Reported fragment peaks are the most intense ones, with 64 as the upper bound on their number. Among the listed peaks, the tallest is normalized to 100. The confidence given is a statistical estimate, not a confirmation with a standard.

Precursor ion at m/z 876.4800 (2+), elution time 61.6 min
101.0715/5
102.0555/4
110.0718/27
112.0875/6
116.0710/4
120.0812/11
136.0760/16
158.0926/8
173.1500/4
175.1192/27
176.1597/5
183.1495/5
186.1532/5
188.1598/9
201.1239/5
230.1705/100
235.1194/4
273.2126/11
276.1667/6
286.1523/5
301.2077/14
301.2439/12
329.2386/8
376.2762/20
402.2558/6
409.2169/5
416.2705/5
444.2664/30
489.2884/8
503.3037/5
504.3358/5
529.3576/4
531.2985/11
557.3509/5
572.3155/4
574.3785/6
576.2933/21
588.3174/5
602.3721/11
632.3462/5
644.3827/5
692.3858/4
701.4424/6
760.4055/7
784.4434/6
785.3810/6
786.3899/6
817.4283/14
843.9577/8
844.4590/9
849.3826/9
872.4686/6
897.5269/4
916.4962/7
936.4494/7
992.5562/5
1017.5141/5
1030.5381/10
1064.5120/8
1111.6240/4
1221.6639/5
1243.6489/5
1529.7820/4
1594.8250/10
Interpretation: [TMT6plex]-ATETQGVNLLFSSR (confident, 99%)
Modifications: a TMT 6/10/11-plex tag on the N-terminus; Calculated monoisotopic mass: 1750.9417 Da; Error: +2.2 ppm; Matched intensity: 42%; Bonds covered: 9 of 13; Precursor neutral mass: 1750.945 Da; Residues whose order the peaks leave open: L9-S13
Peak assignments: imm. Q = 101.0715; imm. E = 102.0555; imm. R-NH3 = 112.0875; imm. F = 120.0812; y1-NH3 = 158.0926; y1 = 175.1192; whole tag = 230.1705; a1 = 273.2126; b1 = 301.2077; b2 = 402.2558; a3 = 503.3037; b3 = 531.2985; b4 = 632.3462; b5 = 760.4055; b6 = 817.4283; b7 = 916.4962; y9 = 992.5562; b8 = 1030.5381; y11 = 1221.6639

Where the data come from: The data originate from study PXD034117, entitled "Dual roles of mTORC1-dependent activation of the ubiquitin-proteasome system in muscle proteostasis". The analysed material came from Mus musculus. The proteins were cleaved with trypsin. Analysis was carried out on Q Exactive HF.